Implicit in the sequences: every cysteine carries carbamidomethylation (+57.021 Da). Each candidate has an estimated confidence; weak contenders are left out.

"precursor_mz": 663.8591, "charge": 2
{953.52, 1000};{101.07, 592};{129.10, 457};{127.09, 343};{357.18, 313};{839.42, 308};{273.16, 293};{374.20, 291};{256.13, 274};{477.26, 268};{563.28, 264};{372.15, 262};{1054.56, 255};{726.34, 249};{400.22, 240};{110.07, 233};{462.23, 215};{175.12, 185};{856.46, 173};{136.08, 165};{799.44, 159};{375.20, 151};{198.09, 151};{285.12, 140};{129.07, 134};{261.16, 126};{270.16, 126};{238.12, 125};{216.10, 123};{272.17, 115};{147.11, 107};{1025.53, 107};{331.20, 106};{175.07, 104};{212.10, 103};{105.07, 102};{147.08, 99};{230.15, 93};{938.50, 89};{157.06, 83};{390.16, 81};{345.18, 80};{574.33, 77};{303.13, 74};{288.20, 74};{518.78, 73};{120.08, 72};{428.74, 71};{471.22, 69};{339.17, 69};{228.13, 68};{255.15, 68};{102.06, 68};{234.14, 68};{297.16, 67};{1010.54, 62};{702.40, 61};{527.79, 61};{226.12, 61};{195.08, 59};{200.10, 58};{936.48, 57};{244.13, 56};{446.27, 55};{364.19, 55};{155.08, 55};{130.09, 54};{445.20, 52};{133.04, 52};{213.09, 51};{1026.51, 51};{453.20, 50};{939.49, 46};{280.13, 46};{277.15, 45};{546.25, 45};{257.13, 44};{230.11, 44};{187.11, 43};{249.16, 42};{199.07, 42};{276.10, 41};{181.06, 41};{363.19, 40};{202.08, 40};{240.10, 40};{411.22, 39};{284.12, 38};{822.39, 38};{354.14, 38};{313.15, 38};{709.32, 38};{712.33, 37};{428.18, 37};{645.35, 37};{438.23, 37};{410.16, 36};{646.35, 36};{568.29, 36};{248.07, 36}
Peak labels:
175.12: y(1) +R
288.20: y(2) +L
446.27: y(4) +SA
574.33: y(5) +Q
799.44: y(8) +PGA
400.22: y(8)++
856.46: y(9) +G
428.74: y(9)++
953.52: y(10) +P
477.26: y(10)++
1054.56: y(11) +T
527.79: y(11)++
273.16: b(2) +[Carbamyl]-TK
374.20: b(3) +T
936.48: y(10)-NH3
518.78: y(11)-H2O++
255.15: b(2)-H2O
256.13: b(2)-NH3
357.18: b(3)-NH3
568.29: b(12)-NH3++
212.10: internal GPG
226.12: internal PGA
101.07: immonium Q
Candidates, best first:
* [Carbamyl]-TKTPGPGAQSALR (prob. 0.99)
Mods: carbamylation on the N-terminus; Chemical formula: C55H95N19O19; Matched intensity: 40%; Bonds covered: 8 of 12; Neutral mass: 1325.704 Da; Stretches of unproven order: T1-K2, P6-A8, S10-A11

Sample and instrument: The sample was sourced from Homo sapiens. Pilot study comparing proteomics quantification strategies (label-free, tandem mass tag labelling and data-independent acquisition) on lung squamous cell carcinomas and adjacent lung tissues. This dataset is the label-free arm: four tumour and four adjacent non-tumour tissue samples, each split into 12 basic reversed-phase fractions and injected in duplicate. Recorded for this sample: material: lung tissue; clinical group: lung squamous cell carcinoma tumor; method: label-free LC-MS/MS, Q Exactive, basic reversed-phase fractionation; fraction: bRPLC fraction 04. Peptides were produced with trypsin as the protease. The peptide ions were fragmented by HCD.